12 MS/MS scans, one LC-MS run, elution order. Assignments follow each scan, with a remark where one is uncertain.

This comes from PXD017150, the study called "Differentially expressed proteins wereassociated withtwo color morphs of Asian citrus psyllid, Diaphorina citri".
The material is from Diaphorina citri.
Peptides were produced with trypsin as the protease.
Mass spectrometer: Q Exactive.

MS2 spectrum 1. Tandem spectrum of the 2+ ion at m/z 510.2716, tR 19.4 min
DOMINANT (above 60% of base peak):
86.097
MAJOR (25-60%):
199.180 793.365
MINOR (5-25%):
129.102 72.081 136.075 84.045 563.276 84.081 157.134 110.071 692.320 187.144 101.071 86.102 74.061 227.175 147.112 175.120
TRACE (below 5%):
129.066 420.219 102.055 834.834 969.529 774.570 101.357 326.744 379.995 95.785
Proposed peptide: LITEE[Methyl]ASSR, 90%
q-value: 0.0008
Source protein: Isocitrate dehydrogenase [NAD] subunit, mitochondrial (LOC103515694, A0A1S3DCF1)
Peak annotations: 175.120 y1; 420.219 y4; 563.276 y5; 692.320 y6; 793.365 y7; 227.175 b2; 199.180 a2; 74.061 imm(T); 84.045 imm(E-H2O); 86.097 imm(L/I); 102.055 imm(E)

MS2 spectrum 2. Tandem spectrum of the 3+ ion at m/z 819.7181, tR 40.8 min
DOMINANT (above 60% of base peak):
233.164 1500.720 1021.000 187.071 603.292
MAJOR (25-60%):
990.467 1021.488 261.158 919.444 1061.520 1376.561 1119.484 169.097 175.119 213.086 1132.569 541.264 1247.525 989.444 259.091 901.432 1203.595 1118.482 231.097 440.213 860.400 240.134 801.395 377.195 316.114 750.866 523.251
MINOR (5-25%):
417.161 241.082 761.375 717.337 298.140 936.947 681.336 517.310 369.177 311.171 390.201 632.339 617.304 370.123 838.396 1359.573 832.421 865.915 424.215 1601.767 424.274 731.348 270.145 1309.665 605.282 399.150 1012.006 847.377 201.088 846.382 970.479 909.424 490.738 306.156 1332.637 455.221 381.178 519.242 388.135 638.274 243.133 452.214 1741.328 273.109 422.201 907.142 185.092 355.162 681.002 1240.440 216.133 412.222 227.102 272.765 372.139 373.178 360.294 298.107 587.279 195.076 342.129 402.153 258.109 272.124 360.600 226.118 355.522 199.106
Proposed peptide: GEETPAAAETPAEAAAASAEDE[Methyl]AKR, 80%; GEETPAAAETPAEAAAASAEDEAK[Methyl]R, 10%
Source protein: Skin secretory protein xP2-like isoform X1 (LOC103514141, A0A1S3D9I6)
Peak annotations for the leading candidate: 175.119 y1; 517.310 y4; 632.339 y5; 761.375 y6; 832.421 y7; 919.444 y8; 990.467 y9; 1061.520 y10; 1132.569 y11; 1203.595 y12; 1332.637 y13; 1500.720 y15; 750.866 y15++; 1601.767 y16; 801.395 y16++; 865.915 y17++; 901.432 y18++; 936.947 y19++; 1021.000 y21++; 187.071 b2; 316.114 b3; 417.161 b4; 298.107 b3-H2O; 399.150 b4-H2O; 638.274 b7-H2O; 240.134 internal-PAA; 270.145 internal-TPA; 272.124 internal-AAE; 298.140 internal-PAE; 311.171 internal-PAAA; 369.177 internal-PAEA; 370.123 internal-EDE[Methyl]-H2O; 388.135 internal-EDE[Methyl]; 440.213 internal-PAAAE; 541.264 internal-PAAAET

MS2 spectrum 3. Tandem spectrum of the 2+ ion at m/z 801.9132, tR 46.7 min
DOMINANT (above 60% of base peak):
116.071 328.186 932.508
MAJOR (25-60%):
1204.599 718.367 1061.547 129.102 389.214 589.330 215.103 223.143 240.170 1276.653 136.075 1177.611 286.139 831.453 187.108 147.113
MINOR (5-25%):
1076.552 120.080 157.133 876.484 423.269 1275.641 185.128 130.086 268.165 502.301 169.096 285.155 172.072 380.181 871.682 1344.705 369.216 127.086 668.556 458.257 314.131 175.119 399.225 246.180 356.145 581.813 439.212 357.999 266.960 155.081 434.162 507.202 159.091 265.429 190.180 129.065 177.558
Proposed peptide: LAE[Methyl]AE[Methyl]ETIESLNQK, 90%
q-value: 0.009
Source protein: Myosin heavy chain, muscle-like (LOC103512418, A0A3Q0IZQ4)
Peak annotations: 147.113 y1; 389.214 y3; 502.301 y4; 589.330 y5; 718.367 y6; 831.453 y7; 932.508 y8; 1061.547 y9; 1204.599 y10; 1275.641 y11; 185.128 b2; 328.186 b3; 399.225 b4; 129.102 y1-H2O; 130.086 y1-NH3; 157.133 a2; 286.139 internal-AE[Methyl]A

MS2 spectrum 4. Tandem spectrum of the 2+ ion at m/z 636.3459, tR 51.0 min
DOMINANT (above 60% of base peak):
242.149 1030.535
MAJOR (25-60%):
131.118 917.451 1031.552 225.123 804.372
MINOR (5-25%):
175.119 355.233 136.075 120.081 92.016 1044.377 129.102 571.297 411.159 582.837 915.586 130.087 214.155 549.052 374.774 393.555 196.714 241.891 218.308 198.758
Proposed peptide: IQLLE[Methyl]EDLER, 15%; IQLLEE[Methyl]DLER, 10%; IQLLEEDLE[Methyl]R, 10%
Peak annotations for the leading candidate: 175.119 y1; 804.372 y6; 917.451 y7; 1030.535 y8; 242.149 b2; 355.233 b3; 225.123 b2-NH3; 214.155 a2

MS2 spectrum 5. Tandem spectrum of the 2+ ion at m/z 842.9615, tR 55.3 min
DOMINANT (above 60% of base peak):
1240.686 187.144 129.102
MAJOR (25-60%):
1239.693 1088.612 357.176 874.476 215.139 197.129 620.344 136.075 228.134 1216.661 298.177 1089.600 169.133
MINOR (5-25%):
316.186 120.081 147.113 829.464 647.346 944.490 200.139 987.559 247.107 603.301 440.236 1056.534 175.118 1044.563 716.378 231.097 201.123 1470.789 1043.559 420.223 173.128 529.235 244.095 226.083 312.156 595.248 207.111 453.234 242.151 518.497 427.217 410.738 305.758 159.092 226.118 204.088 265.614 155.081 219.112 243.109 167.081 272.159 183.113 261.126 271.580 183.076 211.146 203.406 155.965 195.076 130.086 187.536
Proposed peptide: TLTEPVVDLLYHQR selected as M+1, 99%
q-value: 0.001
Source protein: Coronin (LOC103519188, A0A3Q0JIK0)
Peak annotations: 175.118 y1; 440.236 y3; 603.301 y4; 716.378 y5; 829.464 y6; 944.490 y7; 1043.559 y8; 1239.693 y10; 620.344 y10++; 215.139 b2; 316.186 b3; 197.129 b2-H2O; 298.177 b3-H2O; 427.217 b4-H2O; 187.144 a2; 136.075 imm(Y); 1044.563 y8 13C; 1240.686 y10 13C

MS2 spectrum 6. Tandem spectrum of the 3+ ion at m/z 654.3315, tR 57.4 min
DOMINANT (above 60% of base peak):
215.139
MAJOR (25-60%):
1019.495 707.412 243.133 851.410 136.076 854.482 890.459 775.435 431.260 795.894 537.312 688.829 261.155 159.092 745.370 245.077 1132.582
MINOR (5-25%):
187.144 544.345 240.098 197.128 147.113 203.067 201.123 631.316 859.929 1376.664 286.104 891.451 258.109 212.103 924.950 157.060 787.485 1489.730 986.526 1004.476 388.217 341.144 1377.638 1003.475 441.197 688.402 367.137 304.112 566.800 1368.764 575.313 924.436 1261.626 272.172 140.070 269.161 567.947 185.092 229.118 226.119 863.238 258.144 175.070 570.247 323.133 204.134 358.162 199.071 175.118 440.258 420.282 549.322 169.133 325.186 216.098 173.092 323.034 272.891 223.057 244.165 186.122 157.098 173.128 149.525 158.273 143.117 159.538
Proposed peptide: LEQTLDELEDSLE[Methyl]REK, 60%; LEQTLDELEDSLER[Methyl]EK, 20%; LEQTLDELEDSLERE[Methyl]K, 5%
Source protein: Myosin heavy chain, muscle-like (LOC103512418, A0A3Q0IZQ4)
Peak annotations for the leading candidate: 147.113 y1; 575.313 y4; 688.402 y5; 775.435 y6; 388.217 y6++; 890.459 y7; 1019.495 y8; 1132.582 y9; 566.800 y9++; 1261.626 y10; 631.316 y10++; 1376.664 y11; 688.829 y11++; 1489.730 y12; 745.370 y12++; 795.894 y13++; 859.929 y14++; 924.436 y15++; 243.133 b2; 258.144 y2-H2O; 851.410 y14-NH3++; 215.139 a2; 358.162 internal-LDE

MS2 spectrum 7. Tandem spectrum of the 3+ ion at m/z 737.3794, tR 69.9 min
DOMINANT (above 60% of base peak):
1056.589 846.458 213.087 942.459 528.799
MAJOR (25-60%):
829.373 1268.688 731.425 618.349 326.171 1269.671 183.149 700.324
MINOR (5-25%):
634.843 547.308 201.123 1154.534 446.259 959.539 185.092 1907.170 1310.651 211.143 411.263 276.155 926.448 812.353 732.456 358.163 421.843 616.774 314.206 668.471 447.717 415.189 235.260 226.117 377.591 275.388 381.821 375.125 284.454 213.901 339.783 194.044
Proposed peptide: NKNDLDELPDPLDLATGLEK, 99%
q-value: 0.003
Source protein: Cytochrome c oxidase subunit 5B, mitochondrial-like isoform X1 (LOC103516448, A0A1S4EK31)
Peak annotations: 276.155 y2; 446.259 y4; 547.308 y5; 618.349 y6; 731.425 y7; 846.458 y8; 959.539 y9; 1056.589 y10; 528.799 y10++; 1268.688 y12; 634.843 y12++; 700.324 b6; 829.373 b7; 415.189 b7++; 942.459 b8; 1154.534 b10; 226.117 b2-NH3; 812.353 b7-NH3; 183.149 internal-LP-CO; 185.092 internal-PD-CO; 211.143 internal-LP; 213.087 internal-PD; 326.171 internal-LPD; 358.163 internal-LDE

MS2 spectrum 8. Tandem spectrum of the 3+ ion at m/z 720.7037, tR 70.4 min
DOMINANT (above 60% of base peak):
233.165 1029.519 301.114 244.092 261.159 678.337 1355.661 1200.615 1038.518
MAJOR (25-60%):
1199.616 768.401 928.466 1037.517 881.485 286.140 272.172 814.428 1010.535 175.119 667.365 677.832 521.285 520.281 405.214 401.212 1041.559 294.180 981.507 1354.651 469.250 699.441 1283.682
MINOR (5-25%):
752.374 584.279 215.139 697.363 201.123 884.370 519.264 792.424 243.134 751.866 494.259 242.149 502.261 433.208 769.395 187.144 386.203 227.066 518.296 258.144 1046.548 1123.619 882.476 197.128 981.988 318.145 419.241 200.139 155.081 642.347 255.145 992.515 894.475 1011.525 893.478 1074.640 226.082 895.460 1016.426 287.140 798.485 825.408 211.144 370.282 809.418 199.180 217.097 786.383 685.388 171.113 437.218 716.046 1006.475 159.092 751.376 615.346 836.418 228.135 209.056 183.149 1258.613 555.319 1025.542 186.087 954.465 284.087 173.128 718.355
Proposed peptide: LFIN[Deamidated]GLFPGYPMGHLTPER, 90%
Peak annotations: 175.119 y1; 401.212 y3; 502.261 y4; 615.346 y5; 809.418 y7; 405.214 y7++; 1037.517 y9; 519.264 y9++; 1354.651 y12; 677.832 y12++; 751.376 y13++; 836.418 y15++; 261.159 b2; 287.140 y2-NH3; 642.347 b6-NH3; 233.165 a2; 1038.518 y9 13C

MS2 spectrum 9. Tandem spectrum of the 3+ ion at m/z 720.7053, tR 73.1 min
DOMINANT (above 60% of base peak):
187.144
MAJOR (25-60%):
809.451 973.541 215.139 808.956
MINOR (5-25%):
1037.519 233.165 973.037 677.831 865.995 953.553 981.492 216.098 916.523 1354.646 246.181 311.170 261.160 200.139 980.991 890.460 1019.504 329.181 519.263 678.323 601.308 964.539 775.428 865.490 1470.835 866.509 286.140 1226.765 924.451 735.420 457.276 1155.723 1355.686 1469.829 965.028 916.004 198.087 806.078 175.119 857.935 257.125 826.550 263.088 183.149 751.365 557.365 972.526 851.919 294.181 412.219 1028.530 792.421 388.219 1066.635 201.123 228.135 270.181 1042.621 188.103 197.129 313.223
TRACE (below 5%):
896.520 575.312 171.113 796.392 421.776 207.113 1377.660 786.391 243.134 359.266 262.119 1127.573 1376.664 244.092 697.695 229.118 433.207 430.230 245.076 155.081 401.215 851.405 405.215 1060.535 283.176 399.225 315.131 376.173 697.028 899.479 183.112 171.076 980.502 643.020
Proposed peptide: AKLEQTLDELEDSLERE[Methyl]K, 15%; AKLEQTLDELEDSLE[Methyl]REK, 15%; AKLEQTLDELEDSLER[Methyl]EK, 5%
Peak annotations for the leading candidate: 575.312 y4; 775.428 y6; 388.219 y6++; 890.460 y7; 1019.504 y8; 1376.664 y11; 924.451 y15++; 980.991 y16++; 697.028 y17+++; 200.139 b2; 313.223 b3; 899.479 b8; 1028.530 b9; 857.935 b15++; 851.405 y14-NH3++; 183.112 b2-NH3; 981.492 y16++ 13C; 1377.660 y11 13C

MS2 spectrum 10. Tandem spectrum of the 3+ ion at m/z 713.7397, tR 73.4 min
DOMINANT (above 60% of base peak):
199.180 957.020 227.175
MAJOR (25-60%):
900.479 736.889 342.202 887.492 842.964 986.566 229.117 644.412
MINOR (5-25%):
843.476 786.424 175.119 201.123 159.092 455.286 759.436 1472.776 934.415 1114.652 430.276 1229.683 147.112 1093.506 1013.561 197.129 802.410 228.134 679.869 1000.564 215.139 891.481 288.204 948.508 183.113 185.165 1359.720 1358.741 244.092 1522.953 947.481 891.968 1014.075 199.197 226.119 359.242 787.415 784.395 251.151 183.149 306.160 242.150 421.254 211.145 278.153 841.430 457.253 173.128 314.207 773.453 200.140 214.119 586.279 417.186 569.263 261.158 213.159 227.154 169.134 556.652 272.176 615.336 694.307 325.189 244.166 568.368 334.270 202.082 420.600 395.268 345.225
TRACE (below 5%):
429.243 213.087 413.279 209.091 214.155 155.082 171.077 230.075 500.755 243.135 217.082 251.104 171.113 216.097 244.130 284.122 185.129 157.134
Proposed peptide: unknown

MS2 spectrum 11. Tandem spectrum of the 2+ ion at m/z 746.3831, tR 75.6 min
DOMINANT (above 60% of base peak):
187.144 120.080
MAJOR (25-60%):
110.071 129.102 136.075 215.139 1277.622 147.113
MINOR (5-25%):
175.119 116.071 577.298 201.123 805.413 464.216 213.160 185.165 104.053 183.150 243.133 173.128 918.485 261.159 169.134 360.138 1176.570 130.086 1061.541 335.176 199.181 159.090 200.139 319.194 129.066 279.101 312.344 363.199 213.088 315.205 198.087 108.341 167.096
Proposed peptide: TLTDE[Methyl]LEVIEGMK, 85%
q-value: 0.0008
Peak annotations: 147.113 y1; 335.176 y3; 464.216 y4; 577.298 y5; 805.413 y7; 918.485 y8; 1061.541 y9; 1176.570 y10; 1277.622 y11; 215.139 b2; 129.102 y1-H2O; 130.086 y1-NH3; 187.144 a2; 185.165 internal-VI-CO; 213.160 internal-VI; 243.133 internal-LE; 360.138 internal-TDE[Methyl]; 104.053 imm(M)

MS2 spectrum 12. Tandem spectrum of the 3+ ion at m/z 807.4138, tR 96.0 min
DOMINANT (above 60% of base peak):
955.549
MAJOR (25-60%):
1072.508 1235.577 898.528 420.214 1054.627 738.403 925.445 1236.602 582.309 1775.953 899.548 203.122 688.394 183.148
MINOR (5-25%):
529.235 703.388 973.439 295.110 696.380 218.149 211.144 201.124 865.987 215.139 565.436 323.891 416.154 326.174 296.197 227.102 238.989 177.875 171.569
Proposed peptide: YDHLPEVAFYMVGPIE[Methyl]EVVAK, 45%; YDHLPEVAFYMVGPIEE[Methyl]VVAK, 45%
Source protein: ATP synthase subunit beta (LOC103512041, A0A3Q0J398)
Peak annotations for the leading candidate: 218.149 y2; 688.394 y6; 898.528 y8; 955.549 y9; 1054.627 y10; 416.154 b3; 529.235 b4; 925.445 b8; 1072.508 b9; 1235.577 b10; 201.124 y2-NH3; 183.148 internal-LP-CO; 211.144 internal-LP; 227.102 internal-PE; 295.110 internal-YM; 326.174 internal-PEV